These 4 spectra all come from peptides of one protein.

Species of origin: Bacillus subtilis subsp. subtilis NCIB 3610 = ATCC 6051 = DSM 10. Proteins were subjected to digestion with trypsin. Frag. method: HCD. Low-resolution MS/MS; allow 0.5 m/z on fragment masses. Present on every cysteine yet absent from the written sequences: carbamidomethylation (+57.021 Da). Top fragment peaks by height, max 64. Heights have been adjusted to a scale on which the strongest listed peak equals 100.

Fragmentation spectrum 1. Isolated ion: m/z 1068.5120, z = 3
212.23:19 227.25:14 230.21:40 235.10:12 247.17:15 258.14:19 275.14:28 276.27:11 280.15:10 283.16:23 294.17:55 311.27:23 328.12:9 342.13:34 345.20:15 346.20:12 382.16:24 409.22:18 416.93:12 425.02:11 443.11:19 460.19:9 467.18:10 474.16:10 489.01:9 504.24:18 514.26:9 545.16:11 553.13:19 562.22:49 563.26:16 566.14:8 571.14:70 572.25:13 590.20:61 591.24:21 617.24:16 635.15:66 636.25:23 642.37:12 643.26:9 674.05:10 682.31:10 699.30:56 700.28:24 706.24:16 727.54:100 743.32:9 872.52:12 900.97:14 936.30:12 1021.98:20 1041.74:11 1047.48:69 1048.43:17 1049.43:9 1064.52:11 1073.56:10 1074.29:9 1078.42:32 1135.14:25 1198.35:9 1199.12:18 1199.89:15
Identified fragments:
ion	m/z
y2 +M[Oxidation]K	294.17
y3 +D	409.22
y5 +PE	635.15
y6 +A	706.24
y8 +ET	936.30
b2 +FY	311.27
b3 +A	382.16
b5 +AH	590.20
b6 +H	727.54
b17^2	1021.98
b18^2 +L	1078.42
b20^2 +IE	1199.12
y5-H2O	617.24
a2	283.16
b14^3 or a5	562.22
b5+i	591.24
y5+i	636.25
Interpretation: FYAAHHPFTMPVREDLELIETAPEDM[Oxidation]K - very strong

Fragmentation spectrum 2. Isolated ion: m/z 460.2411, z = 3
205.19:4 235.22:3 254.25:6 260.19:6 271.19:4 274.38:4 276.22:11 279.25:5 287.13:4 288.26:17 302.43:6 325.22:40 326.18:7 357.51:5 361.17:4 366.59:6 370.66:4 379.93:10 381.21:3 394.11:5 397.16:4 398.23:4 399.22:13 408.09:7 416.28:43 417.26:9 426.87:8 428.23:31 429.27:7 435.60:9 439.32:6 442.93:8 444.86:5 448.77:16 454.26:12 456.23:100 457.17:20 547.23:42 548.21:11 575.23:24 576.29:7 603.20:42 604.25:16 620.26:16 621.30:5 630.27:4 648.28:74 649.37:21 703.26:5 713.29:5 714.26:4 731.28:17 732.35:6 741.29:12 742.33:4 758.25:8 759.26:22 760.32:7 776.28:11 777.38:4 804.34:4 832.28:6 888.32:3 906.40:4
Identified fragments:
ion	m/z
y2 +LR	288.26
y3 +Q	416.28
y4 +M	547.23
y5 +T	648.28
y6 +Q	776.28
b2 +RP	254.25
b3 +A	325.22
b4 +M	456.23
b6 +FQ	731.28
b7 +T	832.28
y3-H2O	398.23
y3-NH3	399.22
y6-NH3	759.26
a4	428.23
b5 or b10^2	603.20
precursor-H2O^3	454.26
y3+i	417.26
b4+i	457.17
y4+i	548.21
y5+i	649.37
b6+i	732.35
y6-NH3+i	760.32
y6+i	777.38
Interpretation: RPAMFQTMQLR - very strong

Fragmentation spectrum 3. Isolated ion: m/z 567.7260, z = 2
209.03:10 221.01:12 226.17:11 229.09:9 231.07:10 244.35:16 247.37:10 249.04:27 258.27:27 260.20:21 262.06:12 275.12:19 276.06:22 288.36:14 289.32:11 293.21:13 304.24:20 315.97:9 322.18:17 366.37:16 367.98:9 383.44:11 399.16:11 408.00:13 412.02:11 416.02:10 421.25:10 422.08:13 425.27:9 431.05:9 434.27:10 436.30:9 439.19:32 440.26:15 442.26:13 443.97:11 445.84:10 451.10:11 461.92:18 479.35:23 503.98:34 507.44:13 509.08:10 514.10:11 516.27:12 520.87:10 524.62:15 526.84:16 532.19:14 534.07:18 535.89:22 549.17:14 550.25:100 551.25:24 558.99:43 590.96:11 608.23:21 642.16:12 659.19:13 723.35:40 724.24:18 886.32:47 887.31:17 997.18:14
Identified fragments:
ion	m/z
y5	608.23
y6 +D	723.35
y7 +Y	886.32
b2 +M[Oxidation]T	249.04
b3 +Y	412.02
b2-H2O	231.07
a2	221.01
precursor-H2O^2	558.99
y6+i	724.24
y7+i	887.31
Interpretation: M[Oxidation]TYDEAM[Oxidation]NK - very strong

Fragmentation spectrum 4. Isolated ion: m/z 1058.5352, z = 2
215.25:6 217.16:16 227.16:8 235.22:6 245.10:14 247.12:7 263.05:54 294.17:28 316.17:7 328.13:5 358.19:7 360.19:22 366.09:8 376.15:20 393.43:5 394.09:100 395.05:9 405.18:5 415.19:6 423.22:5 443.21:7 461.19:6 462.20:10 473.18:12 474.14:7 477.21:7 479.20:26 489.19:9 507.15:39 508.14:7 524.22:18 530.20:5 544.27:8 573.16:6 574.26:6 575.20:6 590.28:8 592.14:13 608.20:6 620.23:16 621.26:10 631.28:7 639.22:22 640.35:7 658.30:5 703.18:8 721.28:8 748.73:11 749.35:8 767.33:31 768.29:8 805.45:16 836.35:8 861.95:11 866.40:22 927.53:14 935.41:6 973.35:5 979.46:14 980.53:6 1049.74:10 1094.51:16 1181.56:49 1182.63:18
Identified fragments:
ion	m/z
y2 +FK	294.17
y3 +E	423.22
y4 +T	524.22
y5 +D	639.22
y6 +K	767.33
y7 +V	866.40
y8 +I	979.46
y9 +D	1094.51
y10 +S	1181.56
y13^2 +TDV	748.73
y14^2 +L	805.45
y15^2 +L	861.95
y16^2 +M	927.53
b2 +FD	263.05
b3 +M	394.09
b4 +L	507.15
b5 +L	620.23
b6 +T	721.28
b7 +D	836.35
b8 +V	935.41
y3-H2O	405.18
b2-H2O	245.10
b3-H2O	376.15
b4-H2O	489.19
b6-H2O	703.18
a3	366.09
a4	479.20
precursor-H2O^2	1049.74
b3+i	395.05
b4+i	508.14
y5+i	640.35
y6+i	768.29
y8+i	980.53
y10+i	1182.63
Interpretation: FDMLLTDVSDIVKDTEFK - very strong

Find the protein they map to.
Aspartate--tRNA(Asp/Asn) ligase (aspS, O32038).

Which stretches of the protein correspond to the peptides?
RPAMFQTMQLR (137-147), MTYDEAMNK (277-285), FDMLLTDVSDIVKDTEFK (295-312), FYAAHHPFTMPVREDLELIETAPEDMK (447-473).

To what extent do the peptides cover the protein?
covered=65; length=592 residues; coverage=11%